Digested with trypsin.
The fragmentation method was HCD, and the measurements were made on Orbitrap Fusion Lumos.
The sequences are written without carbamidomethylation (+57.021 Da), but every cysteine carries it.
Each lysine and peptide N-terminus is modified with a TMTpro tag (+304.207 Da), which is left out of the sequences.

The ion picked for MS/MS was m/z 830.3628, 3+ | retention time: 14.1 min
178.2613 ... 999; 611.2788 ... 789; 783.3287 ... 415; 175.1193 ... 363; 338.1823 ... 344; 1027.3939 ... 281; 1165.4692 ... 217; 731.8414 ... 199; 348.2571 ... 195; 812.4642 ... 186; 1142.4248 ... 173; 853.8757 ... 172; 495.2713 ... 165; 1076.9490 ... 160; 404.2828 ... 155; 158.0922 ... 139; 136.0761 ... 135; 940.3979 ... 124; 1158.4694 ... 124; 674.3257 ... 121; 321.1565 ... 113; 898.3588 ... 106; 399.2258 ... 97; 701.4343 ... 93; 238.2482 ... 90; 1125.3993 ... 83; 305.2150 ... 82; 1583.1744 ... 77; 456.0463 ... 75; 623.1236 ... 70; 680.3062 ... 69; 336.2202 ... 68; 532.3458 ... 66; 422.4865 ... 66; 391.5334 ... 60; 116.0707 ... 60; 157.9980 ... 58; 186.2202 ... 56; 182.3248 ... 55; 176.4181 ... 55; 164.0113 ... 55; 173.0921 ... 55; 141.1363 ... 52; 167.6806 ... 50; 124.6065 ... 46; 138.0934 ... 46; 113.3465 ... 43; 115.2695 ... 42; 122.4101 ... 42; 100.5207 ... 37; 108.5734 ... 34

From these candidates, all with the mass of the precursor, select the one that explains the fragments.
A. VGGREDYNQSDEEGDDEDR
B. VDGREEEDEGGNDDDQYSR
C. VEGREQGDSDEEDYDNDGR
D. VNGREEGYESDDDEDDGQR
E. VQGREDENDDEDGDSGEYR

Answer E: VQGREDENDDEDGDSGEYR.

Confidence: firm
Interpreted peaks: 136.0761 Imm-Y, 158.0922 y1-NH3+, 175.1193 y1+, 305.2150 cleaved tag, 321.1565 y2-NH3+, 338.1823 y2+, 404.2828 b1+, 495.2713 b6++, 532.3458 b2+, 611.2788 y5+, 674.3257 b9++, 731.8414 b10++, 783.3287 y7+, 853.8757 b12++, 898.3588 y8+, 1027.3939 y9+, 1125.3993 y10-NH3+, 1142.4248 y10+